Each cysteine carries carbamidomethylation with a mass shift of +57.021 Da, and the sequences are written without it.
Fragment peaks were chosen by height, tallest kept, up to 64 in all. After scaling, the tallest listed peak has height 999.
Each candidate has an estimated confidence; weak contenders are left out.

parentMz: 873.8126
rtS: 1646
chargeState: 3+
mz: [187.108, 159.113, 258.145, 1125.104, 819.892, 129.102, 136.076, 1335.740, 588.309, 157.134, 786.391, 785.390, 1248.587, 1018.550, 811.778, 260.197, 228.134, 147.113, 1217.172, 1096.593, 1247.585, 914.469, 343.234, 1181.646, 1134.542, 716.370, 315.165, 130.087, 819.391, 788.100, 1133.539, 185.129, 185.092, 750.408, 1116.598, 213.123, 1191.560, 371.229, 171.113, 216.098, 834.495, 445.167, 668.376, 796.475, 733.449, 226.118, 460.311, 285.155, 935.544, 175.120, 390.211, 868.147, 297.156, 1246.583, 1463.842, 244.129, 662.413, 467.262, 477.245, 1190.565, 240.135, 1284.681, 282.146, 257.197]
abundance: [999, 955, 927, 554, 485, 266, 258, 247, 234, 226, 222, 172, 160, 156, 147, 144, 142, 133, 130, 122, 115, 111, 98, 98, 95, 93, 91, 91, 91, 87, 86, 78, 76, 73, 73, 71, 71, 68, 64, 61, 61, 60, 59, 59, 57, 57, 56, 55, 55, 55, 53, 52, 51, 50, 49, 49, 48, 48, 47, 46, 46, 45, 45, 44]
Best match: SVAIGGVTNNDKKPTTTTTATTSILK 99%
Modifications: none
Monoisotopic mass: 2618.4127 Da
Share of listed intensity explained: 70%
Cleavages seen: 15 of 25
Stretches of unproven order: S1-V2, G6-V7, T8-D11, P14-T17, S23-I24
Peak annotations: y_1 at 147.113; y_2 at 260.197; y_4 at 460.311; y_6 at 662.413; y_7 at 733.449; y_8 at 834.495; y_9 at 935.544; y_13 at 1335.740; y_13 2+ at 668.376; y_14 at 1463.842; y_15 2+ at 796.475; y_19 2+ at 1018.550; y_21 2+ at 1096.593; y_22 2+ at 1125.104; y_23 2+ at 1181.646; y_23 3+ at 788.100; y_24 2+ at 1217.172; y_24 3+ at 811.778; b_2 at 187.108; b_3 at 258.145; b_4 at 371.229; y_1-H2O at 129.102; y_1-NH3 at 130.087; y_22-NH3 2+ at 1116.598; b_3-H2O at 240.135; b_6-H2O at 467.262; a_2 at 159.113; a_4 at 343.234; AI-CO internal at 157.134; VA internal at 171.113; AI internal at 185.129; TN internal at 216.098; IGG internal at 228.134; DK internal at 244.129; KK internal at 257.197; VTN-H2O internal at 297.156; VTN internal at 315.165; TNND internal at 445.167

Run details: Sample origin: Dictyostelium discoideum. Conditions of this sample: strain: AX3; genotype: wild type; treatment: immunoprecipitation with anti-O-Ser-fucose antibody; extract: anti-FOS immunoprecipitate. Proteins were cut into peptides with trypsin. The mass spectrometer used was Q Exactive Plus, with HCD as the fragmentation method.